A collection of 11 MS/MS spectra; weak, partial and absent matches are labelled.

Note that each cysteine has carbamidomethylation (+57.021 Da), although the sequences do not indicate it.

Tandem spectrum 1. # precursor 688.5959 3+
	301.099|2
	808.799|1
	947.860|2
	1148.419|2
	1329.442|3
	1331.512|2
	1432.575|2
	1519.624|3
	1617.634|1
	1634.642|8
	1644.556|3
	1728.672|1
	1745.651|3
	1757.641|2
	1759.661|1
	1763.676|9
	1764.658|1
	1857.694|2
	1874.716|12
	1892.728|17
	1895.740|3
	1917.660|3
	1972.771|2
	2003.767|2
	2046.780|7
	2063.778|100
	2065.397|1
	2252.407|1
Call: GDQEDDPGCQEDVDEAER (confidence 0.60); else none of these (confidence 0.40)
Ions assigned: 808.799 y14-H2O^2 | 1329.442 b12-NH3 | 1519.624 y13 | 1634.642 y14 | 1745.651 y15-H2O | 1763.676 y15 | 1874.716 y16-NH3 | 2063.778 parent

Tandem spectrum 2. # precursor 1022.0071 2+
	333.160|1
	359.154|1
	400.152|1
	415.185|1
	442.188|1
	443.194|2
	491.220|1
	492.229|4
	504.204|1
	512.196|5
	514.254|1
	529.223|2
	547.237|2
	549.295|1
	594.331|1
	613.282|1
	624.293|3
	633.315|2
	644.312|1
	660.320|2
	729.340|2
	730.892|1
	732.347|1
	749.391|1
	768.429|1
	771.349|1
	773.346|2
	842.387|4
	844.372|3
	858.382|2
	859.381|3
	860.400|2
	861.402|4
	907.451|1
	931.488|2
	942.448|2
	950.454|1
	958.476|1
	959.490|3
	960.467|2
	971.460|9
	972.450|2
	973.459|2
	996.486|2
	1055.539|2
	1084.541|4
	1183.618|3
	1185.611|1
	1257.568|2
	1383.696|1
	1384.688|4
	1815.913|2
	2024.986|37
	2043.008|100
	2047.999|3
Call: QTETSLEAVLLETHPCSK (confidence 0.99)
Mods: only the fixed ones
Backbone bonds with an ion: 10 of 17
Ions assigned: 359.154 b3 | 442.188 b4-H2O | 491.220 y4 | 529.223 b5-H2O | 547.237 b5 | 660.320 b6 | 729.340 y6 | 771.349 b7-H2O | 842.387 b8-H2O | 858.382 y7 | 860.400 b8 | 907.451 y16^2 | 942.448 b9-NH3 | 971.460 y8 | 1055.539 b10-NH3 | 1084.541 y9 | 1183.618 y10 | 1383.696 y12 | 2043.008 parent

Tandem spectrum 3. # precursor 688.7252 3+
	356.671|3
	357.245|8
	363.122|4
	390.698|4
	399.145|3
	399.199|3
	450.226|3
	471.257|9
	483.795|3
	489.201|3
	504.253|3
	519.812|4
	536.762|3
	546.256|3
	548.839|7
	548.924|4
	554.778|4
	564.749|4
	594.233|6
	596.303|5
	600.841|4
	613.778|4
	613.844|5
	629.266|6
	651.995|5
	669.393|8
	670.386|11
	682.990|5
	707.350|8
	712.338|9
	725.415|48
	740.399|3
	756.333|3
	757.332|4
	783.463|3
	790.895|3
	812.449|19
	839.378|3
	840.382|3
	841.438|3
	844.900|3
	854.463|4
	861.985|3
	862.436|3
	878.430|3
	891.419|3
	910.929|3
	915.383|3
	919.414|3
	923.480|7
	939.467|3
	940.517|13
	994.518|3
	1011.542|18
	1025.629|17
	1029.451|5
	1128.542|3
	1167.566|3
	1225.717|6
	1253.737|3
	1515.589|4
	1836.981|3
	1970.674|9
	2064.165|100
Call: KVNEIKDILAQSPAAEPLK (confidence 0.90)
Mods: none
Backbone bonds with an ion: 8 of 18
Ions assigned: 357.245 y3 | 471.257 b4 | 670.386 b12^2 | 725.415 y7 | 812.449 y8 | 854.463 b16^2 | 861.985 y16^2 | 923.480 y9-NH3 | 940.517 y9 | 994.518 y10-NH3 | 1011.542 y10 | 1836.981 y17 | 2064.165 parent

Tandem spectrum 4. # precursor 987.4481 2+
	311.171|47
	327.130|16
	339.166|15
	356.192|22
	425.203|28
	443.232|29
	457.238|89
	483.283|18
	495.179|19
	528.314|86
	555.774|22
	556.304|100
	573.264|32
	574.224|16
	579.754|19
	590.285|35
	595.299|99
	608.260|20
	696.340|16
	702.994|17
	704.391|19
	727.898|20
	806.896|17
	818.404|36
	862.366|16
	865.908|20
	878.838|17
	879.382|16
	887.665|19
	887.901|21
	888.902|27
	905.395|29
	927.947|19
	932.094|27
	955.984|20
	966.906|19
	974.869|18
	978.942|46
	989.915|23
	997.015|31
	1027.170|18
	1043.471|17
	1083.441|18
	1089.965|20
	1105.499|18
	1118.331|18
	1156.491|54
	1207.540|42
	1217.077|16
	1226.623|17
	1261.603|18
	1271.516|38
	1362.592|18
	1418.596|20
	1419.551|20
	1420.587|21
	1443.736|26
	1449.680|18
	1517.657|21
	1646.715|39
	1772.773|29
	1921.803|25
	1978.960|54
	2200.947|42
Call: ISQQVFDGNNM(ox)EDIYGK (confidence 0.90)
Mods: oxidation on M11
Backbone bonds with an ion: 5 of 16
Ions assigned: 311.171 b3-H2O | 356.192 internal-QQV | 457.238 b4 | 528.314 a5 | 556.304 b5 | 595.299 y5 | 818.404 b7 | 978.942 parent-NH3^2 | 1156.491 y10 | 1271.516 y11 | 1418.596 y12 | 1517.657 y13

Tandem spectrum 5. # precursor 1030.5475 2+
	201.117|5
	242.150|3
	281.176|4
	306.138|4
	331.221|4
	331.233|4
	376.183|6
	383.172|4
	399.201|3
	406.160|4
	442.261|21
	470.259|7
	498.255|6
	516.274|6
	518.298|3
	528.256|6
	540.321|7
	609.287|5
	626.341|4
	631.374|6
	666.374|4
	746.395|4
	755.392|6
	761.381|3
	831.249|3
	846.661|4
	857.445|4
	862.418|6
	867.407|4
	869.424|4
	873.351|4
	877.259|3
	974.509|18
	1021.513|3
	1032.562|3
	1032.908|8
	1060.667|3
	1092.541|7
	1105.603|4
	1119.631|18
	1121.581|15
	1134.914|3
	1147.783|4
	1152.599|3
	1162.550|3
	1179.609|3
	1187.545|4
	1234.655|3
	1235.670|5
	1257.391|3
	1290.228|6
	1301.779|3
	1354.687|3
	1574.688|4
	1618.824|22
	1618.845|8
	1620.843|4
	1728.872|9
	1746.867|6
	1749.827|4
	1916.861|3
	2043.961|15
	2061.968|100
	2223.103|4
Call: LSLQPSEAIFLDDLGSNLK (confidence 0.99)
Mods: none
Backbone bonds with an ion: 11 of 18
Ions assigned: 376.183 internal-FLD | 442.261 b4 | 498.255 internal-PSEAI | 518.298 y5 | 626.341 b6 | 631.374 y6 | 746.395 y7 | 755.392 b7 | 761.381 y14^2 | 974.509 y9 | 1121.581 y10 | 1234.655 y11 | 1618.824 y15 | 1728.872 y16-H2O | 1746.867 y16

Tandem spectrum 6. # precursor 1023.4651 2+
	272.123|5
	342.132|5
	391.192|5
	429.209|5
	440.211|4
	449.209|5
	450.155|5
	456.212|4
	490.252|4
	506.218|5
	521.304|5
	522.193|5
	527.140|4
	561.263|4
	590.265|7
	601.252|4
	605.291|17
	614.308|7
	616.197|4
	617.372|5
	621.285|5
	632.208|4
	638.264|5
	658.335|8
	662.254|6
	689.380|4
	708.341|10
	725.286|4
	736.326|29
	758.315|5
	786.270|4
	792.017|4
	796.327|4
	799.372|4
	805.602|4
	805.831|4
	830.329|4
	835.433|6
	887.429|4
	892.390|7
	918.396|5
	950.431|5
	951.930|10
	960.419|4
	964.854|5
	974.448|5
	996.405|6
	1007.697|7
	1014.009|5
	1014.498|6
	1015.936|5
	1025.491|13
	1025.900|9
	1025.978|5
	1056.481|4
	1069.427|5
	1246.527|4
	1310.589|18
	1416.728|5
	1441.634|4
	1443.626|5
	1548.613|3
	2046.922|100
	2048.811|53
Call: FKDDVMPGTYCEIDLDK (confidence 0.90)
Mods: only the fixed ones
Backbone bonds with an ion: 5 of 16
Ions assigned: 391.192 b3 | 490.252 y4 | 506.218 b4 | 605.291 b5 | 736.326 b6 | 1310.589 y11 | 1441.634 y12

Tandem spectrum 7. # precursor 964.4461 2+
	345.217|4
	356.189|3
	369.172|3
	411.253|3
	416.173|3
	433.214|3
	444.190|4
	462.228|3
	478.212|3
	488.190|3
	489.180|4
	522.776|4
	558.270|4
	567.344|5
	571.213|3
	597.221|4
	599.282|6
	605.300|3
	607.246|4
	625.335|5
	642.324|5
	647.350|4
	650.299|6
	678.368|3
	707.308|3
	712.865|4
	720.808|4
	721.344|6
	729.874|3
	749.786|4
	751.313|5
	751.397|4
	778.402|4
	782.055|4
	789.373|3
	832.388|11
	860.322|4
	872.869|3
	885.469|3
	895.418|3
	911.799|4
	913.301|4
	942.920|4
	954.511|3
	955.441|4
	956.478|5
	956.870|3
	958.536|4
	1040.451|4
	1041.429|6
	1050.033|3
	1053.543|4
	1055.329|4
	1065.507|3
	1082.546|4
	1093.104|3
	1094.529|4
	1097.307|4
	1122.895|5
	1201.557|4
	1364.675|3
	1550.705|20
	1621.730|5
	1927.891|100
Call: YTLPLYHAMMGGSEMAR (confidence 0.90)
Mods: none
Backbone bonds with an ion: 6 of 16
Ions assigned: 650.299 y6 | 707.308 y7 | 751.397 b6 | 832.388 y15^2 | 955.441 parent-H2O^2 | 1040.451 y10 | 1550.705 y14 | 1927.891 parent

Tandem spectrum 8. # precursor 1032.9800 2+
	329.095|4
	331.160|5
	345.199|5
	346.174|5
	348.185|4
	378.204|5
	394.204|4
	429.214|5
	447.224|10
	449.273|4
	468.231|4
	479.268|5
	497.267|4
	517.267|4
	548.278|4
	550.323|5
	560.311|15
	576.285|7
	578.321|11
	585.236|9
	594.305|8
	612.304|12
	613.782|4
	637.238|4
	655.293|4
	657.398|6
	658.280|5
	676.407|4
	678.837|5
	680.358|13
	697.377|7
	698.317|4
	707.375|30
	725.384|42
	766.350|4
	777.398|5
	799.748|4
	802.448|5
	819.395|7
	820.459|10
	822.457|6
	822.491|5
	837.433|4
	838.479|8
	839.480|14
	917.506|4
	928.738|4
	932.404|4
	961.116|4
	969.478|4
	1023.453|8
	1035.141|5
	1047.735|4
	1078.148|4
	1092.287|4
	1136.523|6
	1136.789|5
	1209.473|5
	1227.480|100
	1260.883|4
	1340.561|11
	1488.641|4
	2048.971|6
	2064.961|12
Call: LSYLTFIPSDDDIYDCK (confidence 0.90)
Mods: only the fixed ones
Backbone bonds with an ion: 5 of 16
Ions assigned: 346.174 b3-H2O | 378.204 internal-YLT | 550.323 a5 | 560.311 b5-H2O | 578.321 b5 | 585.236 y4 | 698.317 y5 | 707.375 b6-H2O | 725.384 b6 | 820.459 b7-H2O | 838.479 b7 | 917.506 b8-H2O | 1209.473 y10-H2O | 1227.480 y10 | 1340.561 y11

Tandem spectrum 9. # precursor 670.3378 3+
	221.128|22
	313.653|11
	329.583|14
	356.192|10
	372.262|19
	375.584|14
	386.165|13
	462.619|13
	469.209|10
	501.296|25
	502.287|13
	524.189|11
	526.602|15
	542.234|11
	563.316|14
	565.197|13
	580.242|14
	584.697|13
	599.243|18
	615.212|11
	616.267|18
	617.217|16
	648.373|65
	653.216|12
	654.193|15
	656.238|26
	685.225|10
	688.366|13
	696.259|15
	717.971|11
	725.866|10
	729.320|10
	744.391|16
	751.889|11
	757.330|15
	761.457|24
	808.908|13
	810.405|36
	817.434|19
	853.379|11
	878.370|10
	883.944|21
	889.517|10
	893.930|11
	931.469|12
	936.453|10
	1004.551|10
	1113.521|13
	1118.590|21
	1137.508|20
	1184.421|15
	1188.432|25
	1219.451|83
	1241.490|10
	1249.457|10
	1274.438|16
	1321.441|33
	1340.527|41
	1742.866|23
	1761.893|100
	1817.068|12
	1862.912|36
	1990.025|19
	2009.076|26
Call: FTEEQQKDNQIFEKPK (confidence 0.99)
Mods: none
Backbone bonds with an ion: 8 of 15
Ions assigned: 221.128 a2 | 356.192 internal-NQI | 372.262 y3 | 386.165 internal-EQQ | 502.287 y8^2 | 616.267 b10-NH3^2 | 648.373 y5 | 761.457 y6 | 889.517 y7 | 931.469 y15^2 | 1118.590 y9 | 1742.866 y14-H2O | 1862.912 b15

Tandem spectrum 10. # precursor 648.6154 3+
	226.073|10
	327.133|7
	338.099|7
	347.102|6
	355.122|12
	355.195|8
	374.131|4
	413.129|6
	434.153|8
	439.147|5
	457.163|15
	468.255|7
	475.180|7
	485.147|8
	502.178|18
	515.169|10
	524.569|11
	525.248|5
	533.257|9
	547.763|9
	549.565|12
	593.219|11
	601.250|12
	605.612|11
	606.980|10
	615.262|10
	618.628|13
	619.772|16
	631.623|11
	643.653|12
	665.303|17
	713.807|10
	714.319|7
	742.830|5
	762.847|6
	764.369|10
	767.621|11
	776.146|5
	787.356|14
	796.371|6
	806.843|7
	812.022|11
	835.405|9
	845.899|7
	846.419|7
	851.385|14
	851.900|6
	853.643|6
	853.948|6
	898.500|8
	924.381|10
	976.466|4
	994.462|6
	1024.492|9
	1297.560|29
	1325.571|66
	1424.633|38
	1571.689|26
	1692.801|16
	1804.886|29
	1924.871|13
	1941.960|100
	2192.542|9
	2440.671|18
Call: ENEFVSDEETVSHHER (confidence 0.90)
Mods: none
Backbone bonds with an ion: 7 of 15
Ions assigned: 355.122 b3-H2O | 524.569 y13^3 | 601.250 b5-H2O | 619.772 y10^2 | 665.303 y5 | 764.369 y6 | 976.466 y8-H2O | 994.462 y8 | 1325.571 y11 | 1424.633 y12 | 1571.689 y13

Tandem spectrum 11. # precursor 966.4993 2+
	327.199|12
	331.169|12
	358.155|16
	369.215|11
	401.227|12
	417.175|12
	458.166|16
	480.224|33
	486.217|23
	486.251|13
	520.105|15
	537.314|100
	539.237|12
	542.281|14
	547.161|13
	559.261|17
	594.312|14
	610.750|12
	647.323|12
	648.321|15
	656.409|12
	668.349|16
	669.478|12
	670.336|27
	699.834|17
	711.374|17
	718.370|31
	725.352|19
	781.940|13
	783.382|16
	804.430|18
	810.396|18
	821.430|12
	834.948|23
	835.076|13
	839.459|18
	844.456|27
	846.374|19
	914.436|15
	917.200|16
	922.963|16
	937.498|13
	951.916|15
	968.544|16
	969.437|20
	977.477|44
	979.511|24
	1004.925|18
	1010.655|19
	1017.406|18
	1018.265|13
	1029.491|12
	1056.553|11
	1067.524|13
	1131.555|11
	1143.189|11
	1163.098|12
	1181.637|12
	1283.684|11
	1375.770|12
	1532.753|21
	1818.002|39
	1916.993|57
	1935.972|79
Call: DELQALLTATGTAGSQDIK (confidence 0.90)
Mods: none
Backbone bonds with an ion: 8 of 18
Ions assigned: 358.155 b3 | 486.217 b4 | 486.251 y4-NH3 | 539.237 b5-H2O | 647.323 y6 | 670.336 b6 | 718.370 y7 | 844.456 y17^2 | 937.498 b9-H2O | 977.477 y10 | 1056.553 b10 | 1131.555 y12-H2O

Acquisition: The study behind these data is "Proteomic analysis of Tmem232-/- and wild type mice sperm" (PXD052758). Sample species: Mus musculus. Proteolysis: trypsin. Acquisition instrument: timsTOF Pro. Note that fragments of known charge are reported as if singly charged.